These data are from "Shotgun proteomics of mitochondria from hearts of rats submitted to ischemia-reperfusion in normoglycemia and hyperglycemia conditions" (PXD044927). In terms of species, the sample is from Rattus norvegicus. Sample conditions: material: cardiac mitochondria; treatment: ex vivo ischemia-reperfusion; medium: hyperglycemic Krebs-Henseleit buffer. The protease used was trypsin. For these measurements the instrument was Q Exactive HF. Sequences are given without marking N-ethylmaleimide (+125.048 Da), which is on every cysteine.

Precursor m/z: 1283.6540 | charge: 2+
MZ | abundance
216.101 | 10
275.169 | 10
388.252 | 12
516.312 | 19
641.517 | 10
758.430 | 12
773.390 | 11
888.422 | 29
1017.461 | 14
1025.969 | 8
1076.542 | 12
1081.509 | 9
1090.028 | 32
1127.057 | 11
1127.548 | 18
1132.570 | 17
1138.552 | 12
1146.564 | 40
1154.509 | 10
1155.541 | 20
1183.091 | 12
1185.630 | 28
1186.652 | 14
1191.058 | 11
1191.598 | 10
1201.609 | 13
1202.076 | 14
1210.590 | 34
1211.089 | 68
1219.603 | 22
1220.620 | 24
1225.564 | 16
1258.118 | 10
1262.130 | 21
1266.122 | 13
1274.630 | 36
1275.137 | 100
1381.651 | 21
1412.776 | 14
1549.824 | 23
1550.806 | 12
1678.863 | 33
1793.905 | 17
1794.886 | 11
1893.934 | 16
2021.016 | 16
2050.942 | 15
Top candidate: GKQTMQVDEHARPQTTLEQLQK (confidence 98%)
Modifications: none; Elemental formula: C107H180N34O37S; Error: -1.4 ppm; Matched intensity: 71%; Bonds covered: 14 of 21; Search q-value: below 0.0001; Source protein: Acetyl-CoA acyltransferase 2 (Acaa2, A0A0G2K642); Neutral mass: 2565.293 Da; Order taken from the database: G1-Q3, Q6-V7, P13-T16, L17-E18
Assigned peaks:
y2	275.169
y3	388.252
y4	516.312
y6	758.430
b7	773.390
b8	888.422
b9	1017.461
y18²⁺	1076.542
b19-NH3²⁺	1081.509
b19²⁺	1090.028
y19²⁺	1127.057
b20²⁺	1146.564
b10	1154.509
y10	1185.630
b21-H2O²⁺	1201.609
b21-NH3²⁺	1202.076
b21²⁺	1210.590
b21²⁺+i	1211.089
b11	1225.564
precursor-H2O²⁺	1274.630
precursor-NH3²⁺	1275.137
b12	1381.651
y12	1412.776
y13	1549.824
y14	1678.863
y15	1793.905
y17	2021.016
b18	2050.942